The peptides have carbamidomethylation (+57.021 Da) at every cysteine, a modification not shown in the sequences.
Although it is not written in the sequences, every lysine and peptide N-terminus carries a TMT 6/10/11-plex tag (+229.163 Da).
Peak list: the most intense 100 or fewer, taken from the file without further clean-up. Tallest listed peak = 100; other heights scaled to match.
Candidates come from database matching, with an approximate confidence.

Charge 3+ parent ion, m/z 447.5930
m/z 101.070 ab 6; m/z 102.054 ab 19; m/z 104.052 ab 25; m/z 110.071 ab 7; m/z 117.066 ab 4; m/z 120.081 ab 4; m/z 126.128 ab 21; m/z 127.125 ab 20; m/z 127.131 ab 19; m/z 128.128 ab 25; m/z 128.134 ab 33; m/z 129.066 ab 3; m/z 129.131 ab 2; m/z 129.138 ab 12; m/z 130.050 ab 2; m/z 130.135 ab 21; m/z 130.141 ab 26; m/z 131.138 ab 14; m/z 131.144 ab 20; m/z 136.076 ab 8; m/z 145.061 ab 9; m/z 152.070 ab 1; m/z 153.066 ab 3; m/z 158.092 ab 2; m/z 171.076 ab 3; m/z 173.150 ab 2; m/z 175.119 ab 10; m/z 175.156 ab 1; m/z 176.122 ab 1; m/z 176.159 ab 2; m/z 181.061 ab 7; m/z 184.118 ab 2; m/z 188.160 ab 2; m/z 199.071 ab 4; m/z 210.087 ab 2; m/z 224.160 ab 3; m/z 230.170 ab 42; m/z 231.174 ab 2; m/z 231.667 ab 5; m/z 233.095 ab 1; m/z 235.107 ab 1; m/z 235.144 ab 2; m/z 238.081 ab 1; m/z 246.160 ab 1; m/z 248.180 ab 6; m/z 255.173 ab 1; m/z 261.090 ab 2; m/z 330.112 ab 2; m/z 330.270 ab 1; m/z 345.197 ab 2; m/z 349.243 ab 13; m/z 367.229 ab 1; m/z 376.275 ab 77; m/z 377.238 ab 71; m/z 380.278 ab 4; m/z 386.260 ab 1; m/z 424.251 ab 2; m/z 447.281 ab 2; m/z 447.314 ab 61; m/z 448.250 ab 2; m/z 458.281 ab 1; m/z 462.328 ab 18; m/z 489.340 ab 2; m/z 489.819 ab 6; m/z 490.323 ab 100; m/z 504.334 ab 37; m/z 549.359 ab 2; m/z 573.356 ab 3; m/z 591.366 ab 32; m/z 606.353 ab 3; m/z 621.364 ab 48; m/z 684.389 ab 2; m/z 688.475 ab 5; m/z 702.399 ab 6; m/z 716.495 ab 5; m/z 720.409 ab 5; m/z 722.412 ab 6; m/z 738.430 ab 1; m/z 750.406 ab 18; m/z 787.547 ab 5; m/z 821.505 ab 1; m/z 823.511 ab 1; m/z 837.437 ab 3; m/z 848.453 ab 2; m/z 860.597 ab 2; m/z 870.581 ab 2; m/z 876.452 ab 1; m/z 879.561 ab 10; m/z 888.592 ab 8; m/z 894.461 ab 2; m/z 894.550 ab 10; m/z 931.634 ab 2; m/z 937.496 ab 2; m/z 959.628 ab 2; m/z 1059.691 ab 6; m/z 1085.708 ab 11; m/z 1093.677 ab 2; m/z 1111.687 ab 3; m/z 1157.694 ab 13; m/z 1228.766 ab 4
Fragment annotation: 376.275 is y1, 224.160 is y2 2+, 504.334 is y3, 591.366 is y4, 720.409 is y5, 377.238 is b1, 490.323 is b2, 621.364 is b3, 750.406 is b4, 837.437 is b5, 894.461 is b6, 573.356 is y4-H2O, 702.399 is y5-H2O, 876.452 is b6-H2O, 349.243 is a1, 462.328 is a2, 722.412 is a4, 101.070 is int(GA-CO), 117.066 is int(SG-CO), 129.066 is int(GA), 145.061 is int(SG), 233.095 is int(ME-CO), 261.090 is int(ME), 102.054 is E immonium, 104.052 is M immonium, 120.081 is F immonium, 230.170 is tag ion, 126.128 is reporter ion, 127.125 is reporter ion, 127.131 is reporter ion, 128.128 is reporter ion, 128.134 is reporter ion, 129.131 is reporter ion, 129.138 is reporter ion, 130.135 is reporter ion, 130.141 is reporter ion, 131.138 is reporter ion, 131.144 is reporter ion, 231.174 is tag ion M+1
Plausible peptides:
  FIMESGAK: 99%
Modified residues: only the fixed ones
Elemental formula: C55[13C]8H103N11[15N]2O16S
Calculated monoisotopic mass: 1339.7576 Da
Intensity explained: 74%
Bond coverage: 7 of 7
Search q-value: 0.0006
From protein: Small ribosomal subunit protein uS3 (RPS3, P23396)
Species: Homo sapiens

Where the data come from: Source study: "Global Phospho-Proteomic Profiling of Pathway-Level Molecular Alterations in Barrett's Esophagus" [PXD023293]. The sample under study is from Homo sapiens. Sample conditions: material: esophageal biopsy; multiplexed: Barrett's esophagus, paired adjacent normal and non-Barrett's control biopsies. The peptides come from proteins digested with trypsin. Spectra from Q Exactive HF-X. The peak lists were processed by MaxQuant, which moves fragments of known charge to their 1+ m/z.